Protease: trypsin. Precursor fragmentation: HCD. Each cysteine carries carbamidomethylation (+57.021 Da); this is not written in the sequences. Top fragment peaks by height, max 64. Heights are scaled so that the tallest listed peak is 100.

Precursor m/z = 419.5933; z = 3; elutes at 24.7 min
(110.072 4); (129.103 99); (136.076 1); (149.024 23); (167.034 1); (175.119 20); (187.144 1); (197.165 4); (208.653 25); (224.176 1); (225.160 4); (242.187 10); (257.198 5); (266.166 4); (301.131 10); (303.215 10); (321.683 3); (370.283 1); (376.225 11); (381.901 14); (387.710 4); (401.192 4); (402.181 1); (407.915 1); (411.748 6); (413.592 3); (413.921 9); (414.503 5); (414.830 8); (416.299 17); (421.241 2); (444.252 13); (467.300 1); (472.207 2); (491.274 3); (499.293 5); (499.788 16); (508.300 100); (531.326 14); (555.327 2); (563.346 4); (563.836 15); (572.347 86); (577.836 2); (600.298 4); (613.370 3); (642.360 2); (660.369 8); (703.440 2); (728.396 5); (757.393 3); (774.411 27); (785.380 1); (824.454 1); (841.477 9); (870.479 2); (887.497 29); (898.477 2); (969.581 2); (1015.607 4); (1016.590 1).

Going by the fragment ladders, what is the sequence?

The precursor's neutral mass is 1255.758 Da, given m/z 419.5933 and charge 3+.

Take water plus a proton (19.018) as the start and read the y series from the C-terminus:
y1 175.119: +156.101 = R
y2 303.215: +128.096 = K
y3 416.299: +113.084 = L/I
y4 531.326: +115.027 = D
y5 660.369: +129.043 = E
y6 774.411: +114.042 = N
y7 887.497: +113.086 = L/I
Delta (MH+ - last y): 369.27 = a gap, not read here

b ladder, starting at 1.007 for a proton, read from the N-terminus:
b2 242.187: +241.180 = possibly K + L/I (order not shown)
b3 370.283: +128.096 = K
b(n) 841.477: +471.194 = a gap, not read here
Step from the final b ion to the whole peptide (MH+ - H2O): 397.28 = a gap, not read here

From these steps alone: (241.180 Da)KLNEDLKR. Read L as L or I.

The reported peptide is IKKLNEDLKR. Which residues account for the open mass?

IK accounts for the 241.180 gap (calc. 241.179).
The whole peptide comes to 1255.761 Da, against 1255.758 measured.

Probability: 0.99
Assigned peaks:
ion	m/z
y1	175.119
y2	303.215
y3	416.299
y3++	208.653
y4	531.326
y4++	266.166
y5	660.369
y6	774.411
y6++	387.710
y7	887.497
y7++	444.252
y8++	508.300
y9++	572.347
y9+++	381.901
b2	242.187
b3	370.283
b7	841.477
b7++	421.241
y5-H2O	642.360
y5-H2O++	321.683
y8-H2O++	499.293
y8-NH3++	499.788
y9-H2O++	563.346
y9-NH3++	563.836
b2-H2O	224.176
b2-NH3	225.160
b7-NH3	824.454
precursor-H2O+++	413.592
precursor-NH3+++	413.921
int. KK	257.198
int. LNED	472.207